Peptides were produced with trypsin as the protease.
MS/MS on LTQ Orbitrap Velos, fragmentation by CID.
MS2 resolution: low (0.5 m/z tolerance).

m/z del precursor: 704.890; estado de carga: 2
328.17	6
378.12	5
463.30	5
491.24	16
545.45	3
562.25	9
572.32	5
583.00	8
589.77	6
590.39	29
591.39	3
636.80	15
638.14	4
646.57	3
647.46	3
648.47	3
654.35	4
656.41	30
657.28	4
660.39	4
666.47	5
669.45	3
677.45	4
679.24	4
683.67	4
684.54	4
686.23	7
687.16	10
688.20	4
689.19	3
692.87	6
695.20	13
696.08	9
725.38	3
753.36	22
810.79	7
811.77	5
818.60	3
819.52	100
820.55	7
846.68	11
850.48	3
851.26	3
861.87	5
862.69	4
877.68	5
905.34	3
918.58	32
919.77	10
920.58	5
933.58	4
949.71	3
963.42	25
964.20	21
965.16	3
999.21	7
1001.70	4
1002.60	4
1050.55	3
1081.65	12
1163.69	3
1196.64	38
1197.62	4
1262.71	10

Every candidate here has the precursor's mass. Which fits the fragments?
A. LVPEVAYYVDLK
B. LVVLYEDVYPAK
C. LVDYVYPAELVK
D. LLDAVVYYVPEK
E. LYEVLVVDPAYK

Candidate C: LVDYVYPAELVK.

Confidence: confident, 99%
Ions assigned: {"b3": 328.17, "a4": 463.30, "b4": 491.24, "a5": 562.25, "b5-H2O": 572.32, "b5": 590.39, "b5 M+1": 591.39, "y6": 656.41, "y6 M+1": 657.28, "a6": 725.38, "b6": 753.36, "y7": 819.52, "y7 M+1": 820.55, "b7": 850.48, "y8": 918.58, "y8 M+1": 919.77, "b9": 1050.55, "y9": 1081.65, "b10": 1163.69, "y10": 1196.64, "y10 M+1": 1197.62, "b11": 1262.71}